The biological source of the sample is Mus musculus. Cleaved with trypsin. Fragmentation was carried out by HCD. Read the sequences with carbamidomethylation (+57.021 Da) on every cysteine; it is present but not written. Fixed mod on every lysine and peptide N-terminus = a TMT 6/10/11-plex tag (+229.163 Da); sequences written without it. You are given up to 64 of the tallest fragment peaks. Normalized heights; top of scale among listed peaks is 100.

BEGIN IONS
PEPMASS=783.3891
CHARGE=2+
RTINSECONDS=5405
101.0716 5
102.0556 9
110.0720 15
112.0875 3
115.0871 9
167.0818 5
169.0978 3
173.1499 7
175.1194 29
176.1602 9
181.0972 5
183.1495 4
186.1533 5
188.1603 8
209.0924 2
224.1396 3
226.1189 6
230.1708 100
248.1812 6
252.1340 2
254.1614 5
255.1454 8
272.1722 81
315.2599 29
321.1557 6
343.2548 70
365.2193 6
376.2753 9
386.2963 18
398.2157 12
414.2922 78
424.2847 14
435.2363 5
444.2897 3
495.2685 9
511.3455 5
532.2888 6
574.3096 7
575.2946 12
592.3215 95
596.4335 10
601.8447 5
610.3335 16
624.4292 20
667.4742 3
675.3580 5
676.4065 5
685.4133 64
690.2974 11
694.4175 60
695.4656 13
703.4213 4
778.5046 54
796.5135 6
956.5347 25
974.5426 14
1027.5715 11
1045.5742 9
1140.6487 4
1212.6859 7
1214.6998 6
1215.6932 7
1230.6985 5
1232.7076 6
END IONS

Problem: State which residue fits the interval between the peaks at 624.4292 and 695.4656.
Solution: The gap is 71.0364, which matches alanine (A), residue mass 71.0371.

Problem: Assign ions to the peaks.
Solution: 175.1194 y1 +R, 272.1722 y2 +P, 690.2974 y6, 343.2548 b1 +L, 414.2922 b2 +A, 511.3455 b3 +P, 624.4292 b4 +L, 695.4656 b5 +A, 254.1614 y2-18, 255.1454 y2-17, 398.2157 y4-98, 495.2685 y5-98, 592.3215 y6-98, 778.5046 b6-98, 315.2599 a1, 386.2963 a2, 596.4335 a4, 667.4742 a5, 169.0978 int. AP, 252.1340 int. PPG, 112.0875 Imm-R-17, 230.1708 intact tag

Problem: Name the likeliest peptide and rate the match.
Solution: LAPLAT[+79.9663]PPGS[+79.9663]PR
How sure: very strong
Next best: none

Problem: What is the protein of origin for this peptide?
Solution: Voltage-gated potassium channel KCNC3 (Kcnc3, Q63959), residues 745 to 756.